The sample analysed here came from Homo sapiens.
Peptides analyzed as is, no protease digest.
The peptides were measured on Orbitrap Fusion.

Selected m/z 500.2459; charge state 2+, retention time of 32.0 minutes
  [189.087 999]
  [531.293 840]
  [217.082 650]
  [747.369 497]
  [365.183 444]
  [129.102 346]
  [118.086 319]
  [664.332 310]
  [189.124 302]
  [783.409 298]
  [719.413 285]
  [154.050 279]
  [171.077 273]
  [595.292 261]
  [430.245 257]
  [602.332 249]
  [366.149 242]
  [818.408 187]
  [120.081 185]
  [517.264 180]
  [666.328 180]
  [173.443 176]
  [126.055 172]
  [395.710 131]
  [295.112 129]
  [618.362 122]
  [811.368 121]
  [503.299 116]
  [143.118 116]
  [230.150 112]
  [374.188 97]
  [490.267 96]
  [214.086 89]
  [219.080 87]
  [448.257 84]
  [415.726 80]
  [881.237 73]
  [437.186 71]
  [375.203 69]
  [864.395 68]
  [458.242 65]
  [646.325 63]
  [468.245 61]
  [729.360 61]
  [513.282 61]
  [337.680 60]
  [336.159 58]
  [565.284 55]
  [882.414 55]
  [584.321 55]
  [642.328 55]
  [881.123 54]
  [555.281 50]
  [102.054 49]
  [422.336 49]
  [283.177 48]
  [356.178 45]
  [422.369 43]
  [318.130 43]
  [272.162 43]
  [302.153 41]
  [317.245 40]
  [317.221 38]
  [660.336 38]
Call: SETKAFM[Oxidation]AV (very strong)
Chemical formula: C43H70N10O15S
Share of listed intensity explained: 49%
Bond coverage: 6 of 8
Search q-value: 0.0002
Species: Homo sapiens
What each peak is: 118.086 is y1, 189.124 is y2, 336.159 is y3, 783.409 is y7, 217.082 is b2, 318.130 is b3, 517.264 is b5, 664.332 is b6, 811.368 is b7, 272.162 is y3-64, 490.267 is y5-64, 618.362 is y6-64, 719.413 is y7-64, 646.325 is b6-18, 747.369 is b7-64, 818.408 is b8-64, 864.395 is b8-18, 189.087 is a2, 468.245 is prec-64^2+, 366.149 is AFM[Oxidation] internal, 437.186 is AFM[Oxidation]A internal, 448.257 is TKAF internal, 102.054 is imm. E, 120.081 is imm. F